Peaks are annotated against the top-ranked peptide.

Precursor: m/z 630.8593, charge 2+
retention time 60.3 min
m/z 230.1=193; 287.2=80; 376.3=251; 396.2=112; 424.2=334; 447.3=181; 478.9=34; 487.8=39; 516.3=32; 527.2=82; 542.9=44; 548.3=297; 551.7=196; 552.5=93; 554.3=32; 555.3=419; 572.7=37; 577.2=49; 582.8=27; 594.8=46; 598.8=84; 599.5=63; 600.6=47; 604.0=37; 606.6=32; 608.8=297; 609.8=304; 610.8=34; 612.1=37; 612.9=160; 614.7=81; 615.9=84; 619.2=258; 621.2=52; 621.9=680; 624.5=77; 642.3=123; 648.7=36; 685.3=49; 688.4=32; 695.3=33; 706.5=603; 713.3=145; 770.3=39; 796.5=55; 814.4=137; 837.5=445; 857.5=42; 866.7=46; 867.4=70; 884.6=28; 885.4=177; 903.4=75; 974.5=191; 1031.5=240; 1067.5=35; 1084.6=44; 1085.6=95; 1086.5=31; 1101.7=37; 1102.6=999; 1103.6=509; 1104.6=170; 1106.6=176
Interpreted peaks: parent-H2O^2 at 621.9 | y5 at 706.5 | y6 at 837.5 | b3 at 555.3 | b2 at 424.2 | y3 at 548.3 | y1 at 376.3 | y7 at 974.5 | y2 at 447.3 | b7 at 885.4 | b5 at 713.3 | b6 at 814.4 | b4 at 642.3 | a2 at 396.2 | a3 at 527.2 | b1 at 287.2 | b7-H2O at 867.4 | b6-H2O at 796.5 | a5 at 685.3 | a7 at 857.5 | y7^2 at 487.8 | b5-H2O at 695.3 | y5-H2O at 688.4
First choice: [+229.1629]-GHMSATAK[+229.1629], probability 99%
Calculated mass: 1259.7062 Da
Cleavages seen: 7 of 7
Protein match: Retinol-binding protein 4 (Rbp4, P04916)

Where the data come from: Sample species: Rattus norvegicus. Proteins were cut into peptides with trypsin. Precursors were fragmented using CID; instrument: Orbitrap Fusion Lumos. Low-resolution MS/MS; allow 0.5 m/z on fragment masses.